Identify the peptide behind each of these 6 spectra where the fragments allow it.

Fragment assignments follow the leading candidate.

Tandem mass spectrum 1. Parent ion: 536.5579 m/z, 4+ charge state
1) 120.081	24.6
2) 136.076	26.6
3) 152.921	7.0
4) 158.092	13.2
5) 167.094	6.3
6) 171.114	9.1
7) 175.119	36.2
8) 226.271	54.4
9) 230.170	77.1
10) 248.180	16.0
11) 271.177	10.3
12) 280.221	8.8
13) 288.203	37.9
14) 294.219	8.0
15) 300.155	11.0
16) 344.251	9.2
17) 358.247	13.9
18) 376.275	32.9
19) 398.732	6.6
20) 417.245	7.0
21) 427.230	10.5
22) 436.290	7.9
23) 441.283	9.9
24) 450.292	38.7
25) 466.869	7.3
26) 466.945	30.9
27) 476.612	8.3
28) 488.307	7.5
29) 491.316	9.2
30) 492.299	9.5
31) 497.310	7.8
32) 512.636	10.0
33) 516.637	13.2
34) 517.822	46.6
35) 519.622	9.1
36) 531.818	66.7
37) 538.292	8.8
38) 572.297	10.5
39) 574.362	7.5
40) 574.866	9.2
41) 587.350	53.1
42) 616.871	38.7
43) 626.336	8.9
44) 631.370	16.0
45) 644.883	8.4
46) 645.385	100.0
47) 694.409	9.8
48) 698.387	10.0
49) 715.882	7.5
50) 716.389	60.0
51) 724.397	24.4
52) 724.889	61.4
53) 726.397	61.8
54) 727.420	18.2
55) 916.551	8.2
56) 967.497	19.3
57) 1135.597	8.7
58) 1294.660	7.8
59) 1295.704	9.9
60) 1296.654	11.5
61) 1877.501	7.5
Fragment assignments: 175.119 -> y1 +R, 288.203 -> y2 +L, 417.245 -> y3 +E, 587.350 -> y5 +GL, 716.389 -> y6 +E, 427.230 -> y7++ +H, 967.497 -> y9 +GG, 294.219 -> b1++ +(+229.16)-K(+229.16), 358.247 -> b2++ +Q, 450.292 -> b4++ +PS, 531.818 -> b5++ +Y, 616.871 -> b7++ +IG, 645.385 -> b8++ +G, 158.092 -> y1-NH3, 271.177 -> y2-NH3, 698.387 -> y6-H2O, 441.283 -> b4-H2O++, 171.114 -> internal IG, 300.155 -> internal EGL, 136.076 -> Y immonium, 230.170 -> intact tag
Peptide: (+229.16)-K(+229.16)QPSYIGGHEGLELR isolated at M+1 (99%)
Elemental formula: C90[13C]8H158N24[15N]2O27
Calculated mass: 2141.1999 Da
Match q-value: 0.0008
Species: Homo sapiens

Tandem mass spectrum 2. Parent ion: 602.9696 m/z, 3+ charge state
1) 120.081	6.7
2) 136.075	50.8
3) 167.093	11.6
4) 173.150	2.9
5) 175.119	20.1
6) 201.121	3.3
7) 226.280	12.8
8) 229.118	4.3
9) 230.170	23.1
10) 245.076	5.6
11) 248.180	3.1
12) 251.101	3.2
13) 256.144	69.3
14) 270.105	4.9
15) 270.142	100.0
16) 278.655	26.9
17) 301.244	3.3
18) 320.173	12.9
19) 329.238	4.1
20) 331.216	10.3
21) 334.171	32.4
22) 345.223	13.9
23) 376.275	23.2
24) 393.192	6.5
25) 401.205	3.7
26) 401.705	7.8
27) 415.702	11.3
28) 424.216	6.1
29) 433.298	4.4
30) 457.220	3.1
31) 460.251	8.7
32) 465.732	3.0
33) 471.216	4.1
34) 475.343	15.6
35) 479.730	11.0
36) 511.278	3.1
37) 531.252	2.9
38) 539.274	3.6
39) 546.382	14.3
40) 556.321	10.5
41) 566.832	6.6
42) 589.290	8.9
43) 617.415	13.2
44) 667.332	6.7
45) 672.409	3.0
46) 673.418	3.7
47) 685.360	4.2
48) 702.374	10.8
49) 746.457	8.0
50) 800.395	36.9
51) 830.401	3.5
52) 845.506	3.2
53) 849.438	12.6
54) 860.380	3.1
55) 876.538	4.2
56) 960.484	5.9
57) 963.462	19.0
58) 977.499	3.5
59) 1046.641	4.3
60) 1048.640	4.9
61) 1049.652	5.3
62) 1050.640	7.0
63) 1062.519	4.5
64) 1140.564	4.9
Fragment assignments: 175.119 -> y1 +R, 345.223 -> y3 +AV, 460.251 -> y4 +D, 589.290 -> y5 +E, 702.374 -> y6 +L, 849.438 -> y7 +F, 977.499 -> y8 +Q, 1140.564 -> y9 +Y, 539.274 -> b2 +(+229.16)-DH(+57.02), 270.142 -> b2++, 667.332 -> b3 +Q, 334.171 -> b3++, 830.401 -> b4 +Y, 415.702 -> b4++, 479.730 -> b5++ +Q, 960.484 -> y8-NH3, 471.216 -> b5-NH3++, 511.278 -> a2, 245.076 -> internal ED, 120.081 -> F immonium, 136.075 -> Y immonium, 230.170 -> intact tag
Peptide: (+229.16)-DH(+57.02)QYQFLEDAVR (75%)

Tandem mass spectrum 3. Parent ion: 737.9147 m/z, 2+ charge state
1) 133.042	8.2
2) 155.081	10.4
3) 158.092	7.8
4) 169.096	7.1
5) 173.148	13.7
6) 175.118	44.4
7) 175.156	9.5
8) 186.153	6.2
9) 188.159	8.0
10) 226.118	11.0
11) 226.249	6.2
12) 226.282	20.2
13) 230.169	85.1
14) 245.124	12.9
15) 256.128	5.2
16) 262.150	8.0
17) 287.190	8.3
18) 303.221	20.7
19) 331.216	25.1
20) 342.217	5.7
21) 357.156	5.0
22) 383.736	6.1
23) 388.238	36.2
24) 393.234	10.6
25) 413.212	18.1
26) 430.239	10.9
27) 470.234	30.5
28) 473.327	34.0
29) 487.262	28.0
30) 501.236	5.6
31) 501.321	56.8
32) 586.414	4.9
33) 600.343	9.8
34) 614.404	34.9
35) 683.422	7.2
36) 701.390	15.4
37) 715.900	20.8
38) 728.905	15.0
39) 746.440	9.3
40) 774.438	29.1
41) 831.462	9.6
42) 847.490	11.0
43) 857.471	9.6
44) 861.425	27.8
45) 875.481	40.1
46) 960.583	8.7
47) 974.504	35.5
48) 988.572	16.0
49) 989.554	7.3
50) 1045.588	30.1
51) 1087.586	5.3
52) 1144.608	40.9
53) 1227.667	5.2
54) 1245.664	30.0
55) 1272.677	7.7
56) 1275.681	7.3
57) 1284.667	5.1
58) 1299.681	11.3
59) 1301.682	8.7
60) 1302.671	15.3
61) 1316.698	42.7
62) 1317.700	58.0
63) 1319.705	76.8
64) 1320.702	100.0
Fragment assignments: 175.118 -> y1 +R, 262.150 -> y2 +S, 430.239 -> y4 +PA, 487.262 -> y5 +G, 600.343 -> y6 +I, 701.390 -> y7 +T, 861.425 -> y8 +C(+57.02), 974.504 -> y9 +I, 1087.586 -> y10 +I, 1144.608 -> y11 +G, 331.216 -> b1 +(+229.16)-T, 388.238 -> b2 +G, 501.321 -> b3 +I, 614.404 -> b4 +I, 774.438 -> b5 +C(+57.02), 875.481 -> b6 +T, 988.572 -> b7 +I, 1045.588 -> b8 +G, 158.092 -> y1-NH3, 245.124 -> y2-NH3, 413.212 -> y4-NH3, 470.234 -> y5-NH3, 857.471 -> b6-H2O, 303.221 -> a1, 473.327 -> a3, 746.440 -> a5, 847.490 -> a6, 728.905 -> parent-H2O++, 155.081 -> internal GP, 169.096 -> internal PA, 226.118 -> internal GPA, 256.128 -> internal PAS, 133.042 -> C(cam) immonium, 230.169 -> intact tag
Peptide: (+229.16)-TGIIC(+57.02)TIGPASR (99%)
Elemental formula: C60[13C]4H112N17[15N]O19S
Calculated mass: 1473.8176 Da
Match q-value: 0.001
Species: Homo sapiens

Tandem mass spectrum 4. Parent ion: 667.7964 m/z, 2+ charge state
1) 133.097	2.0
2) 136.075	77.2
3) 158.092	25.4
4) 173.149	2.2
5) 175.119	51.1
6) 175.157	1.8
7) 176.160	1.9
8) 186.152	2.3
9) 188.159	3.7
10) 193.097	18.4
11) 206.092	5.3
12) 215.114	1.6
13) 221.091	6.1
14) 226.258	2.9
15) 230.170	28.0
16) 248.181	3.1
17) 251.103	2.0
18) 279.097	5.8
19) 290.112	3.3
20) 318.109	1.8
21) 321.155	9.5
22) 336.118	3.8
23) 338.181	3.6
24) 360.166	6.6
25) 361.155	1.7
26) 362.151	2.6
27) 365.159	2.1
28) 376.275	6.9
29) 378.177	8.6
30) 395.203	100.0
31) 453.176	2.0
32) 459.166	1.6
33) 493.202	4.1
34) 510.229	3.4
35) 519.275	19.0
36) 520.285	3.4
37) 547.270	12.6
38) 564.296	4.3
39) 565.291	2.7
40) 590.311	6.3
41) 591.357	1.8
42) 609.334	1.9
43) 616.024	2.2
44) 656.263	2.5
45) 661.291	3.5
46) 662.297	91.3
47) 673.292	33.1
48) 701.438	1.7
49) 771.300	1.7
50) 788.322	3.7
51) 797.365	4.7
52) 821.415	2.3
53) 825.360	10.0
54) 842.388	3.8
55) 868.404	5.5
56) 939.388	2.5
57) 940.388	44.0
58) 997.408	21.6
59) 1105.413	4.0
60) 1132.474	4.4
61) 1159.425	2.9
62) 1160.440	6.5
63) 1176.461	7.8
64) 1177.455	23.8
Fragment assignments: 175.119 -> y1 +R, 338.181 -> y2 +Y, 395.203 -> y3 +G, 510.229 -> y4 +D, 673.292 -> y5 +Y, 788.322 -> y6 +D, 547.270 -> b3 +(+229.16)-D(-18.01)GY, 662.297 -> b4 +D, 825.360 -> b5 +Y, 940.388 -> b6 +D, 997.408 -> b7 +G, 158.092 -> y1-NH3, 321.155 -> y2-NH3, 378.177 -> y3-NH3, 493.202 -> y4-NH3, 656.263 -> y5-NH3, 771.300 -> y6-NH3, 519.275 -> a3, 797.365 -> a5, 193.097 -> internal GY-CO, 221.091 -> internal GY, 251.103 -> internal YD-CO, 279.097 -> internal YD, 336.118 -> internal GYD, 136.075 -> Y immonium, 230.170 -> intact tag
Peptide: (+229.16)-D(-18.01)GYDYDGYR (85%)
Elemental formula: C57[13C]4H80N13[15N]O20
Calculated mass: 1333.5778 Da
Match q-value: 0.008
Species: Homo sapiens

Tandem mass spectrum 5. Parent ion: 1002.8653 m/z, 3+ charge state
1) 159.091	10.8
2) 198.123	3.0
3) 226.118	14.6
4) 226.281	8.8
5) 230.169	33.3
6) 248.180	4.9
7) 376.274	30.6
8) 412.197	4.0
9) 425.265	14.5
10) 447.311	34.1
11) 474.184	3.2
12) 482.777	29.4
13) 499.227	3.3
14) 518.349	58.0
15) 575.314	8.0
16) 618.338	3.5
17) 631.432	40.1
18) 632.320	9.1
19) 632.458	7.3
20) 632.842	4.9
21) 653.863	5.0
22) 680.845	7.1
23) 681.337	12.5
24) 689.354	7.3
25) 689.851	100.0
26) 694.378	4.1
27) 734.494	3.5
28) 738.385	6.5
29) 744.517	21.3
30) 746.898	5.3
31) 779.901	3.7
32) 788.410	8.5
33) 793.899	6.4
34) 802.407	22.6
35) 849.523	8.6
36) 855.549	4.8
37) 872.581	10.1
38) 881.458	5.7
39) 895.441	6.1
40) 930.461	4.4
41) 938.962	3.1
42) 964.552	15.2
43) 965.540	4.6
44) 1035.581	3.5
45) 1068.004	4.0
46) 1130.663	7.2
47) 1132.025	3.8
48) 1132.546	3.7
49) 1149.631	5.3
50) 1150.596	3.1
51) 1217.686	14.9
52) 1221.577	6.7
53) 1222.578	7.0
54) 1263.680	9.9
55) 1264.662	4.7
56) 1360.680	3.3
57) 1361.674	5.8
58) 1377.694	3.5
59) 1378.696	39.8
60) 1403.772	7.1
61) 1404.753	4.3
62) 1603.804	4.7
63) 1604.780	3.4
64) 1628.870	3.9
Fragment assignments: 376.274 -> y1 +K(+229.16), 447.311 -> y2 +A, 518.349 -> y3 +A, 631.432 -> y4 +I, 744.517 -> y5 +L, 872.581 -> y6 +Q, 1130.663 -> y8 +EE, 1217.686 -> y9 +S, 1403.772 -> y10 +W, 1628.870 -> y12 +PQ, 734.494 -> b2 +(+229.16)-FK(+229.16), 849.523 -> b3 +D, 425.265 -> b3++, 964.552 -> b4 +D, 482.777 -> b4++, 1035.581 -> b5 +A, 1149.631 -> b6 +N, 575.314 -> b6++, 1263.680 -> b7 +N, 1378.696 -> b8 +D, 689.851 -> b8++, 738.385 -> b9++ +P, 1603.804 -> b10 +Q, 802.407 -> b10++, 895.441 -> b11++ +W, 938.962 -> b12++ +S, 1068.004 -> b14++ +EE, 1132.025 -> b15++ +Q, 855.549 -> y6-NH3, 1360.680 -> b8-H2O, 1361.674 -> b8-NH3, 680.845 -> b8-H2O++, 681.337 -> b8-NH3++, 793.899 -> b10-NH3++, 930.461 -> b12-NH3++, 198.123 -> internal PQ-CO, 226.118 -> internal PQ, 412.197 -> internal PQW, 474.184 -> internal SEEQ, 499.227 -> internal PQWS, 159.091 -> W immonium, 230.169 -> intact tag
Peptide: (+229.16)-FK(+229.16)DDANNDPQWSEEQLIAAK(+229.16) (99%)
Elemental formula: C125[13C]12H211N30[15N]3O42
Calculated mass: 3005.5703 Da
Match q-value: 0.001
Species: Homo sapiens

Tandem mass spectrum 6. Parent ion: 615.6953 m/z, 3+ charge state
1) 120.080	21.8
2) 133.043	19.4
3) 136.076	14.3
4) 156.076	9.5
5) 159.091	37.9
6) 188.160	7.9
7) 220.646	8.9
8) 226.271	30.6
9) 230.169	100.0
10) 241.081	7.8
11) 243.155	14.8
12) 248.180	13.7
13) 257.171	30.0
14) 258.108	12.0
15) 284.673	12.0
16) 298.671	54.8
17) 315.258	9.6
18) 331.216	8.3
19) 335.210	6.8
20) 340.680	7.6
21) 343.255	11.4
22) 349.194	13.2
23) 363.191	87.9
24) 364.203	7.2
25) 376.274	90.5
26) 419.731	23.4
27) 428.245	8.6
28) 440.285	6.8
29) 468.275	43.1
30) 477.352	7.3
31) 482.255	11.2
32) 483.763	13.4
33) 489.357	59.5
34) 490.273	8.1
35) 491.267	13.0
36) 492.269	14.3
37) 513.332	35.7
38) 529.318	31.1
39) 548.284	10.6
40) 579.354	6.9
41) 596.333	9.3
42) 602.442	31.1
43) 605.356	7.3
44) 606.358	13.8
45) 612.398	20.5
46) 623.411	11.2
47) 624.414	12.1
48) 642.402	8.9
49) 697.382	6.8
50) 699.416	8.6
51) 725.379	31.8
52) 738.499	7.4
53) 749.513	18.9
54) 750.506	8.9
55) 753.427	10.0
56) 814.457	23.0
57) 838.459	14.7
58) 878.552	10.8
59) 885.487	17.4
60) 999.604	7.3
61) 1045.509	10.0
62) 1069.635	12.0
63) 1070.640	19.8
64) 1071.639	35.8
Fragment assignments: 376.274 -> y1 +K(+229.16), 489.357 -> y2 +L, 602.442 -> y3 +L, 749.513 -> y4 +F, 878.552 -> y5 +E, 331.216 -> b1 +(+229.16)-T, 468.275 -> b2 +H, 596.333 -> b3 +Q, 298.671 -> b3++, 725.379 -> b4 +E, 363.191 -> b4++, 838.459 -> b5 +L, 419.731 -> b5++, 483.763 -> b6++ +Q, 548.284 -> b7++ +E, 440.285 -> a2, 697.382 -> a4, 258.108 -> internal QE, 120.080 -> F immonium, 230.169 -> intact tag
Peptide: (+229.16)-THQELQEFLLK(+229.16) isolated at M+1 (99%)
Elemental formula: C79[13C]8H140N18[15N]2O23
Calculated mass: 1843.0609 Da
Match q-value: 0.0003
Species: Homo sapiens

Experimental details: Organism of origin: Homo sapiens. Cell pellets lysed in SDT buffer, FASP trypsin digestion, TMT 6-plex labelling, high-pH reverse-phase fractionation, nanoLC C18 separation, Orbitrap data-dependent top10 HCD acquisition in positive mode. Experimental condition: strain: SaOS-2; material: osteosarcoma cells; tmt mix: MST4 overexpression and empty vector control, three replicates each. enzyme=trypsin. These are HCD spectra acquired on Orbitrap Fusion.